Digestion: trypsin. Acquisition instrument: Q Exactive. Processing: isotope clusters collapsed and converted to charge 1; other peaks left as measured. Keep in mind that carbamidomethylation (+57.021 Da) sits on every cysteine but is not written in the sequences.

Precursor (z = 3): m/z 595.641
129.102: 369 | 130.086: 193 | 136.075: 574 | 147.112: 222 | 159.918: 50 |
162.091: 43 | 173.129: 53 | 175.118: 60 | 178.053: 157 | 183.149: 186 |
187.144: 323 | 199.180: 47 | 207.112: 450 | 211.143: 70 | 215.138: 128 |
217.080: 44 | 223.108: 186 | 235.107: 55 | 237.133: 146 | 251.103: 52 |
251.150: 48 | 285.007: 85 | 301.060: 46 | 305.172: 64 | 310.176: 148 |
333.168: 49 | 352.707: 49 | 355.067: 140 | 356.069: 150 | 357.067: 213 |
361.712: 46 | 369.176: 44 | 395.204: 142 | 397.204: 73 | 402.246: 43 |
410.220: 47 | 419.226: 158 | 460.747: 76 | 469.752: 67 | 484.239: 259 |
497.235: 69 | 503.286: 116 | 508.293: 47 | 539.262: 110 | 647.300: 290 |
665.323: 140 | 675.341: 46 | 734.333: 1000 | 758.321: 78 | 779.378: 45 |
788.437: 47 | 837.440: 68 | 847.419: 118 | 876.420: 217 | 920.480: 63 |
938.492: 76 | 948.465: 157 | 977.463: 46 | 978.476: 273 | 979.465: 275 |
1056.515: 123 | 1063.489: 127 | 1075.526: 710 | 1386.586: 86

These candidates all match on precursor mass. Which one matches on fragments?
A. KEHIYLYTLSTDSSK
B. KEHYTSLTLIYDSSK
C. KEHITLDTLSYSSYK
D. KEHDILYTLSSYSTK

The answer is C. Ion matches (b and y): 3 for A, 2 for B, 17 for C and 2 for D.

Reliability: near certain, 99%
Marked peaks: y1-H2O = 129.102, y1-NH3 = 130.086, immonium Y = 136.075, y1 = 147.112, internal-IT-CO = 187.144, internal-IT = 215.138, internal-DT = 217.080, internal-SY-CO = 223.108, internal-SY = 251.103, internal-HI = 251.150, b5^2+ = 305.172, y2 = 310.176, b6-H2O^2+ = 352.707, b6^2+ = 361.712, b3 = 395.204, y3 = 397.204, b7-H2O^2+ = 410.220, b7^2+ = 419.226, b8-H2O^2+ = 460.747, b8^2+ = 469.752, y4 = 484.239, b4 = 508.293, y5 = 647.300, y6 = 734.333, b7 = 837.440, y7 = 847.419, b8-H2O = 920.480, b8 = 938.492, y8 = 948.465, y9 = 1063.489